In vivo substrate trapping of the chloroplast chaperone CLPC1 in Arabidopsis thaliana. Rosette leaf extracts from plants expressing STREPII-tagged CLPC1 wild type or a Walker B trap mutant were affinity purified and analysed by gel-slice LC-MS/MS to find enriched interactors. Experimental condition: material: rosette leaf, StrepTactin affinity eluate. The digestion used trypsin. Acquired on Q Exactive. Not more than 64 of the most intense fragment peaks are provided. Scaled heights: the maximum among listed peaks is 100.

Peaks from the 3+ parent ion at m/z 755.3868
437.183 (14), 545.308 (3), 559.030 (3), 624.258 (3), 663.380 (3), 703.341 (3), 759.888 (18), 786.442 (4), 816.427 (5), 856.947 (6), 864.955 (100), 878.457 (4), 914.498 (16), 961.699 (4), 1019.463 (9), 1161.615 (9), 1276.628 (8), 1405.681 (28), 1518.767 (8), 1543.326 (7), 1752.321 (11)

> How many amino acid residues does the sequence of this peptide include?
Number of residues: 19.

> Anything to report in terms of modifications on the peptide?
Yes, it has carbamidomethylation on C11.

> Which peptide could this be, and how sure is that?
  SYWVPLIEDSC[Carbamidomethyl]KQILDAAR: very strong

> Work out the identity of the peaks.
{"437.18": "b3", "545.31": "y5", "703.34": "y12++", "759.89": "y13++", "786.44": "y7", "816.43": "y14++", "864.96": "y15++", "914.50": "y16++", "1161.62": "y10", "1276.63": "y11", "1405.68": "y12", "1518.77": "y13"}

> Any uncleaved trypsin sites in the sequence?
Number missed: 1, directly after K12.

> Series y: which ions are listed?
y5, y7, y10, y11, y12, y13, y14, y15 and y16.

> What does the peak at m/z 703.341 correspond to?
That peak, m/z 703.341, is y12++: the last 12 residues (EDSCKQILDAAR), charge 2+.